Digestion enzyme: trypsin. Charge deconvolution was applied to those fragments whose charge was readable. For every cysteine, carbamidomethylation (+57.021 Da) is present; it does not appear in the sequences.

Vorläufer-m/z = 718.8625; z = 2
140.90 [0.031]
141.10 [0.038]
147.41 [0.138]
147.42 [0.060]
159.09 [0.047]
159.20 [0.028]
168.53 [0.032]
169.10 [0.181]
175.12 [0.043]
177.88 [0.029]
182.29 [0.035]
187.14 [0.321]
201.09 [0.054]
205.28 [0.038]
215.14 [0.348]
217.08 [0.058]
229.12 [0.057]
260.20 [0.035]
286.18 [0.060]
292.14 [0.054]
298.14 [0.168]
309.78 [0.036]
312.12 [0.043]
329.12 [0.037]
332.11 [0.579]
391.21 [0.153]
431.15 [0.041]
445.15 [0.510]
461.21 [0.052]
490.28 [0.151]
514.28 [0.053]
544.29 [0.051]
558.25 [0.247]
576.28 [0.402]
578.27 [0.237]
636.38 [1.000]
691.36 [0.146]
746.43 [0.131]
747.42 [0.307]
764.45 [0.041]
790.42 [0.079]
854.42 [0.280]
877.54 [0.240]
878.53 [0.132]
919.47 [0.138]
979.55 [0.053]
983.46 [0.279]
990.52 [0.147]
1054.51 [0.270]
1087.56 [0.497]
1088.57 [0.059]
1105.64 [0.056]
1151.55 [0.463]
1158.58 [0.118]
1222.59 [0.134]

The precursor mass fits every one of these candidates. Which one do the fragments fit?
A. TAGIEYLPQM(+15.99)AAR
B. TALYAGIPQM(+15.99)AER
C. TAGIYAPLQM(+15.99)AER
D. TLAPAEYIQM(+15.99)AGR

Choice D (TLAPAEYIQM(+15.99)AGR).

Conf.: 0.99
Ion assignments: y1 (175.12), a2 (187.14), b2 (215.14), b3 (286.18), int PAE (298.14), int PAEY (461.21), y5-CH4SO (514.28), y10 2+ (576.28), y5 (578.27), y6 (691.36), y7 (854.42), y8-CH4SO (919.47), y8 (983.46), y9 (1054.51), y10-CH4SO (1087.56), y10 (1151.55), y11 (1222.59)